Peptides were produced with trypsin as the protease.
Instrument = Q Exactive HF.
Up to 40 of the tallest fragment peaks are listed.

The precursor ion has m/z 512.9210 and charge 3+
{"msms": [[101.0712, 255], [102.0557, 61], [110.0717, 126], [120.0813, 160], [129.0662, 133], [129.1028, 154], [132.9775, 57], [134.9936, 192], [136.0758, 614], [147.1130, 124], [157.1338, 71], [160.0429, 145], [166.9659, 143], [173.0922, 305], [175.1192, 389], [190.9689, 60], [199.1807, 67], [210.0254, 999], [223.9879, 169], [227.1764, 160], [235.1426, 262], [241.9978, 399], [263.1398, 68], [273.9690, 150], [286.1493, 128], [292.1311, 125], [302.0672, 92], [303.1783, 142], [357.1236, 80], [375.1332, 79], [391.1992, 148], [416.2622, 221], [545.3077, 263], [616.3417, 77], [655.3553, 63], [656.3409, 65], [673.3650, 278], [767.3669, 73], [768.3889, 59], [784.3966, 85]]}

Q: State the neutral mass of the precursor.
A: Using (m/z − 1.00728) × 3, the mass is 1535.741 Da.

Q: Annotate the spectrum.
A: 136.08 = imm Y, 175.12 = y1, 673.37 = y5, 545.31 = y4, 235.14 = a2, 101.07 = imm Q, 416.26 = y3, 391.20 = b3, 303.18 = y2, 286.15 = y2-NH3, 784.40 = y6-NH3, 375.13 = internal QMD, 263.14 = b2, 656.34 = y5-NH3, 655.36 = y5-H2O, 102.06 = imm E

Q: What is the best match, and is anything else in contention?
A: VYQMDVQQELQR - secure

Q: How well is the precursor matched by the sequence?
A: The deviation from the calculated m/z of 512.9207 is +0.6 ppm.